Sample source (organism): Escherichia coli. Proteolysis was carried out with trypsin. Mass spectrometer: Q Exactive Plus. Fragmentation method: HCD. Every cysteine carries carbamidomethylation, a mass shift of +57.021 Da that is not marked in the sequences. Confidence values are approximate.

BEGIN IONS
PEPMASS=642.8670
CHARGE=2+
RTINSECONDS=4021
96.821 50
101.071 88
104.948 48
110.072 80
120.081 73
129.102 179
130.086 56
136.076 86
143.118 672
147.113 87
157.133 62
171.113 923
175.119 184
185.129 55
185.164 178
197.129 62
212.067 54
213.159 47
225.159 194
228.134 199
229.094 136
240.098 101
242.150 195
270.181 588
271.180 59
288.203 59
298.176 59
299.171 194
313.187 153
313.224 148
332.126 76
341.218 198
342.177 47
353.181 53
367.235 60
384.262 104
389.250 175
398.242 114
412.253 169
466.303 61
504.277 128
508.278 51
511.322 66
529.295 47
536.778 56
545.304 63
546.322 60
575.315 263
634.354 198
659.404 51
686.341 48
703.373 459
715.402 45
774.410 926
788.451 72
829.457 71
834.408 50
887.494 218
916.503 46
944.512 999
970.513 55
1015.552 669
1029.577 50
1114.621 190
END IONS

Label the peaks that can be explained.
101.071 imm. Q
143.118 a2
157.133 LA-28 internal
171.113 b2
175.119 y1
185.129 LA internal
228.134 VAG internal
242.150 AGL internal
270.181 b3
288.203 y2
313.187 LAQ internal
313.224 a4
341.218 b4
389.250 y3
398.242 b5
504.277 y4
508.278 y10^2
511.322 b6
575.315 y5
634.354 prec-17^2
686.341 y6-17
703.373 y6
774.410 y7
887.494 y8
944.512 y9
1015.552 y10
1114.621 y11

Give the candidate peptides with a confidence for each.
AVVAGLAQADTLR
Confidence: 99%

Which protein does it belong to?
Enterobactin synthase component F (entF, Q8XBV9), residues 47 to 59.

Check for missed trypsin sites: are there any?
None.